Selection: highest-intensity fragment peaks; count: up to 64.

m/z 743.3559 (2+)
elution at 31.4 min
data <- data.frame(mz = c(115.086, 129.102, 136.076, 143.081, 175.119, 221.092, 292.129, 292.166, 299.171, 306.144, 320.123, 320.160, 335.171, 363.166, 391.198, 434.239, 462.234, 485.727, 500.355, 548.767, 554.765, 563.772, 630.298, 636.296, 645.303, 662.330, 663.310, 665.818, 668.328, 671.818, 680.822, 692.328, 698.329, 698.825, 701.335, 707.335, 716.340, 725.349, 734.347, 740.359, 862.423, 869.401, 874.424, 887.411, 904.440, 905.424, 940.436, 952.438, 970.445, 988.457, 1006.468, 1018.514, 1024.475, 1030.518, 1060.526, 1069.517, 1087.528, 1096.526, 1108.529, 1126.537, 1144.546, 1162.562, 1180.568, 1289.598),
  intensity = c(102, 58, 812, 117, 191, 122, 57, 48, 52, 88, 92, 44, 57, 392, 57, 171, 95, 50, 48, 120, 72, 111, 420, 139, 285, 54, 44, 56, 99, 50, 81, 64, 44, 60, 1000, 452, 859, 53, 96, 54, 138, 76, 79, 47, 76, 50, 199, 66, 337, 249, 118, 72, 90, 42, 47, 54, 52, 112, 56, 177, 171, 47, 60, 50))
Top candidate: AAYGVTEEEAK[Hex]R (0.85)
Formula: C62H100N16O26; Theoretical neutral mass: 1484.6995 Da; Precursor mass error: -1.5 ppm; Explained intensity: 29%; Bond coverage: 6 of 11; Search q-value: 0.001; Stretches of unproven order: T6-E7, E8-K11
Peaks accounted for:
115.086: a2
136.076: immonium Y
143.081: b2
175.119: y1
292.129: int. AYG
306.144: b3
320.160: int. YGV
335.171: a4
363.166: b4
391.198: int. AYGV
434.239: a5
462.234: b5
663.310: y10-H2O(2+)
692.328: b7
734.347: p-H2O(2+)
905.424: y6-H2O
1006.468: y7-H2O
1024.475: y7
1162.562: y9-H2O
1180.568: y9

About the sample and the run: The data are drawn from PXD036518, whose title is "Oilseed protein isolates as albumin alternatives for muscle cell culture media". The study tests bulk oilseed protein isolates from rapeseed, cottonseed and soybean as cheap replacements for recombinant albumin in serum-free media for bovine muscle stem cells. The isolates were characterized by shotgun proteomics to relate their protein composition to their function in culture. Conditions of this sample: organism: Brassica napus; material: rapeseed protein isolate; extract: alkaline extraction, acid precipitation, soluble at pH 7.2, ultrafiltration 3 kDa. The digestion used trypsin. Instrument: Orbitrap Exploris 480; fragmentation: HCD.